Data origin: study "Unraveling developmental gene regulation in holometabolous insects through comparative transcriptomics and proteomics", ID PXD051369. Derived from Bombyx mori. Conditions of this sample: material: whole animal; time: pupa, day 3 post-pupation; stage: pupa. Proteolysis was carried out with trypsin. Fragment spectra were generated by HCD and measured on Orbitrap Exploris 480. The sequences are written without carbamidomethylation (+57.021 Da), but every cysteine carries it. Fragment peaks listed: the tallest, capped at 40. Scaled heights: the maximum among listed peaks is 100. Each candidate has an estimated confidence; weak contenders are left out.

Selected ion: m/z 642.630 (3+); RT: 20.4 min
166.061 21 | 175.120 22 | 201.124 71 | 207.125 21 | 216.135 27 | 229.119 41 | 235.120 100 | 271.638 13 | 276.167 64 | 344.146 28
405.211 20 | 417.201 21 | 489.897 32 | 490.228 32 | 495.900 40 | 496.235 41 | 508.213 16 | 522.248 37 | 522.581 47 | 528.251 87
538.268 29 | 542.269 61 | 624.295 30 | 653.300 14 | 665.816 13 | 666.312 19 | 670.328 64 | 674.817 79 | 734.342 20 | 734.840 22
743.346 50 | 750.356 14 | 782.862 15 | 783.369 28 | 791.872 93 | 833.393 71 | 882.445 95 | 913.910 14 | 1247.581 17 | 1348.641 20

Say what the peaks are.
175.120 (y1+); 201.124 (a2+); 207.125 (internal-PH-CO); 229.119 (b2+); 235.120 (internal-PH); 271.638 (y4++); 276.167 (y2+); 344.146 (b3+); 405.211 (y3+); 417.201 (y6++); 508.213 (internal-PHTGD); 528.251 (y13+++); 538.268 (y8++); 542.269 (y4+); 624.295 (y10++); 653.300 (y5-NH3+); 665.816 (y11-H2O++); 666.312 (y11-H2O++ M+1); 670.328 (y5+); 674.817 (y11++); 734.342 (y12-H2O++); 734.840 (y12-NH3++); 743.346 (y12++); 782.862 (y13-H2O++); 783.369 (y13-NH3++); 791.872 (y13++); 833.393 (y6+); 913.910 (y15++); 1247.581 (y10+); 1348.641 (y11+)

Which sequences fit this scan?
VEDPHTGDNKYQHETR
Est. probability: 0.99